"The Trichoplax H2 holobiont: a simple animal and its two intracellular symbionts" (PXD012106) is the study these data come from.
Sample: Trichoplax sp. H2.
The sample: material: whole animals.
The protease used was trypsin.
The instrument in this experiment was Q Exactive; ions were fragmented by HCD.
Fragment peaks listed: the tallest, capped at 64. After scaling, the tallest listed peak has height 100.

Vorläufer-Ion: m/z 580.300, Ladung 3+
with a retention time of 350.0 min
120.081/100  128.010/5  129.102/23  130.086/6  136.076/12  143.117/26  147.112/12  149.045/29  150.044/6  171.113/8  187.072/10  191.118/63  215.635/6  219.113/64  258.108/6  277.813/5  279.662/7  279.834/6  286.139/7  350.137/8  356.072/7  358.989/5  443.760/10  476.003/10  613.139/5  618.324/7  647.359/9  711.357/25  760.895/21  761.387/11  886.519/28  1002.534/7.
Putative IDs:
1. FAVGEAYN(deam)PIREIMK (0.85)
Chemical formula: C79H123N19O23S | Theoretical neutral mass: 1737.8760 Da | Matched intensity: 79% | From protein: Glycosyl hydrolase family 13 catalytic domain-containing protein (TRIADDRAFT_52838, B3RKN9) | Position in protein: 352-366 | Measured neutral mass: 1737.878 Da
Labelled peaks:
immonium F: 120.081
y1-H2O: 129.102
y1-NH3: 130.086
immonium Y: 136.076
internal AV-CO: 143.117
y1: 147.112
internal AV: 171.113
internal GE: 187.072
a2: 191.118
b2: 219.113
internal GEA: 258.108
internal VGE: 286.139
internal AYN(deam): 350.137
y7++: 443.760
y10++: 618.324
y12++: 711.357
y13++: 760.895
y7: 886.519